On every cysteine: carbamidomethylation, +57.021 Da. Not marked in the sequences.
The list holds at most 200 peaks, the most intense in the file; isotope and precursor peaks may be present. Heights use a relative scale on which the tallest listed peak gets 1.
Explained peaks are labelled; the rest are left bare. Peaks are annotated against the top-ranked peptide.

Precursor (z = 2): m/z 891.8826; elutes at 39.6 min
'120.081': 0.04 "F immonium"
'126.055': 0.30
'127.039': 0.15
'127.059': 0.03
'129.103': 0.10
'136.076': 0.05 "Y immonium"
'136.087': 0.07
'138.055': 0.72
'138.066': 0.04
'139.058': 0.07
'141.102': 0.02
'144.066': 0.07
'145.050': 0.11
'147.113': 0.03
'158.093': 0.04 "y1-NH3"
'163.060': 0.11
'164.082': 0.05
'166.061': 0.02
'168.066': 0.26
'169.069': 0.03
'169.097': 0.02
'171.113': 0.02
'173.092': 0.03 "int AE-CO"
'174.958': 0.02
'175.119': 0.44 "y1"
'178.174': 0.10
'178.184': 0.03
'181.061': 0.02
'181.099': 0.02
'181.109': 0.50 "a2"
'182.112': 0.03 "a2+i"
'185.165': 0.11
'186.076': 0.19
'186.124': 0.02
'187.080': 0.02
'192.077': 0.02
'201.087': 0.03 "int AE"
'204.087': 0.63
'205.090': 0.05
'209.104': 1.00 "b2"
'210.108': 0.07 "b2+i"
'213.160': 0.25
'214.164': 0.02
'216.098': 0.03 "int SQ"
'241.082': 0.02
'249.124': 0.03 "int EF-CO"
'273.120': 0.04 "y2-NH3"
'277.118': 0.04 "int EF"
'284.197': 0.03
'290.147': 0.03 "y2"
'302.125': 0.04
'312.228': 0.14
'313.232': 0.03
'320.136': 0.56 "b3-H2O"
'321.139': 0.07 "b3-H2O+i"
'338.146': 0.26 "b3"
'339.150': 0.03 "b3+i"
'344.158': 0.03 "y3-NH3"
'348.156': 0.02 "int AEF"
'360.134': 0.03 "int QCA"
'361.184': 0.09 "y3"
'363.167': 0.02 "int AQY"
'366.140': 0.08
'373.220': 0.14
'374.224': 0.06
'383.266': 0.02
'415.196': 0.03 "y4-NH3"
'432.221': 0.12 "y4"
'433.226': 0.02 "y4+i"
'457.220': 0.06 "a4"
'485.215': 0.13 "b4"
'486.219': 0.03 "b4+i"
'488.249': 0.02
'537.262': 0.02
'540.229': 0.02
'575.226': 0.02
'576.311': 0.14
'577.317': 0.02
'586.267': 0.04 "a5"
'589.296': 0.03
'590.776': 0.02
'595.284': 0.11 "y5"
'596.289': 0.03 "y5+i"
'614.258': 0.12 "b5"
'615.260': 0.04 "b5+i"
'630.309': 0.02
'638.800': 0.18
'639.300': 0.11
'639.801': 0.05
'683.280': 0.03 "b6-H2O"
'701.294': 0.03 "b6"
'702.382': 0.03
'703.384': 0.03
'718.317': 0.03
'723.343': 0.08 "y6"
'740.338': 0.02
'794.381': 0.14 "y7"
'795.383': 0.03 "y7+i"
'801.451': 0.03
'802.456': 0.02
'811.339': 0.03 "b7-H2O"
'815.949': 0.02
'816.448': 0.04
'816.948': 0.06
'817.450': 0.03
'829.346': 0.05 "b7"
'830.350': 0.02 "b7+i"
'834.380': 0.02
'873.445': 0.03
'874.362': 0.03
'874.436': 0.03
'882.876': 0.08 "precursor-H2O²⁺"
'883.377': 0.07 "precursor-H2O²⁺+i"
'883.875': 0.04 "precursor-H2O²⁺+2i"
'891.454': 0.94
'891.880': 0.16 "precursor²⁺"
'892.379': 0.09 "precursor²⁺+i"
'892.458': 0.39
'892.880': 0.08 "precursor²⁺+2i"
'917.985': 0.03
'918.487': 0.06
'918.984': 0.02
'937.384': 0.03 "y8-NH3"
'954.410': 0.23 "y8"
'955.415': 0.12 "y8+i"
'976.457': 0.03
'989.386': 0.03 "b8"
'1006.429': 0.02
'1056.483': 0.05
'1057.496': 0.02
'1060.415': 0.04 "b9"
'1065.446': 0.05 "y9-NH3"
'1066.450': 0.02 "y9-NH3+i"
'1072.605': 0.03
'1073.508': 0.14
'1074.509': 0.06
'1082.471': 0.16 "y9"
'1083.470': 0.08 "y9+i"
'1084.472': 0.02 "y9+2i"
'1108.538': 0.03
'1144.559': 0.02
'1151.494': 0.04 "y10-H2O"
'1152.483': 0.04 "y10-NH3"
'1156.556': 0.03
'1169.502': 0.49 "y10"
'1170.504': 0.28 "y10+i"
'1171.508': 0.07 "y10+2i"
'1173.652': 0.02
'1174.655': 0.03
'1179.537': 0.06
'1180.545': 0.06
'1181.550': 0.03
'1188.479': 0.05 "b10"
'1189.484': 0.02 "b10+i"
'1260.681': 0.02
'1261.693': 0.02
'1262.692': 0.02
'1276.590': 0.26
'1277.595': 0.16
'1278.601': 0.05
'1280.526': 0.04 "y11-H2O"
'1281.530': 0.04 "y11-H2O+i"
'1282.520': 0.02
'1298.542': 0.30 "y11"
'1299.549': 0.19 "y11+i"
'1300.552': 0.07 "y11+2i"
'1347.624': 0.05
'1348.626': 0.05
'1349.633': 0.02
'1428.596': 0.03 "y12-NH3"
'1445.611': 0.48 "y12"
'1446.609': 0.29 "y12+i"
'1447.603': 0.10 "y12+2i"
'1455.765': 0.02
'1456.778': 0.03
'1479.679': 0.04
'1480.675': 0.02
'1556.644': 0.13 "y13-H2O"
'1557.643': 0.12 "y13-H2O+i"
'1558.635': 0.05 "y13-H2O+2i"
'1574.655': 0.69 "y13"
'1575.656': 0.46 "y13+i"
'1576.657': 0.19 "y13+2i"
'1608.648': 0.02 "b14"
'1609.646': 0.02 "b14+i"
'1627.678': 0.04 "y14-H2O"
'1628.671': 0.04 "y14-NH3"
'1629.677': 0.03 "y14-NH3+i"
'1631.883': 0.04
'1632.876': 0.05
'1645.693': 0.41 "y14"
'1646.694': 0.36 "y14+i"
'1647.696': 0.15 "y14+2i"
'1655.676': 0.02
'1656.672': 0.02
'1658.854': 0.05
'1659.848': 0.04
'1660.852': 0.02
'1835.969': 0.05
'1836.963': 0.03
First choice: HAEFESQCAQYAADR - 0.99
Modifications: only the fixed ones
Monoisotopic mass: 1781.7427 Da
Bond coverage: 14 of 14
Neutral mass: 1781.751 Da
Stretches of unproven order: none

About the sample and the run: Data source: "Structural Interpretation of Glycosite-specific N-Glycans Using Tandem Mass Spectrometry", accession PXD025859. Sample details: organism: Mus musculus; material: brain; treatment: hexosaminidase. The digesting enzyme was trypsin. Spectra from Orbitrap Fusion Lumos, fragmentation method HCD.